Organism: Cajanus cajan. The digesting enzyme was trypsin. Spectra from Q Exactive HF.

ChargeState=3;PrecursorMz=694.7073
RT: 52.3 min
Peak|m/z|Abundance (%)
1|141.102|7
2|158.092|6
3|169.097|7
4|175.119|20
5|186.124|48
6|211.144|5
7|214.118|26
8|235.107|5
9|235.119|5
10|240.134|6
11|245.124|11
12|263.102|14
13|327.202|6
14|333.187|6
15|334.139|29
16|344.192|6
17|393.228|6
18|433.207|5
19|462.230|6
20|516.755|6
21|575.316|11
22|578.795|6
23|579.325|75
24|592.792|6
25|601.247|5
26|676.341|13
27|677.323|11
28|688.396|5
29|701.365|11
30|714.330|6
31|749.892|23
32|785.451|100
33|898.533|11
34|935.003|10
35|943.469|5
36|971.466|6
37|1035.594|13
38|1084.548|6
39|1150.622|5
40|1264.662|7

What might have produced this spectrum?
1. NVIEKPHNDHLPLIEASR, 0.99

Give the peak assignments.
{"y1 +R": 175.119, "y3 +AS": 333.187, "y4 +E": 462.230, "y5 +I": 575.316, "y6 +L": 688.396, "y7 +P": 785.451, "y7²⁺": 393.228, "y8 +L": 898.533, "y9 +H": 1035.594, "y10 +D": 1150.622, "y11 +N": 1264.662, "y12²⁺ +H": 701.365, "y13²⁺ +P": 749.892, "y16²⁺ +IEK": 935.003, "b2 +NV": 214.118, "b3 +I": 327.202, "b10²⁺": 592.792, "y1-NH3": 158.092, "y2-NH3": 245.124, "a2": 186.124, "LP internal": 211.144, "PH internal": 235.119, "PHNDH internal": 601.247, "PHNDHL internal": 714.330}

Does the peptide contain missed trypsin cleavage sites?
There are none.

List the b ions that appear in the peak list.
b2, b3 and b10.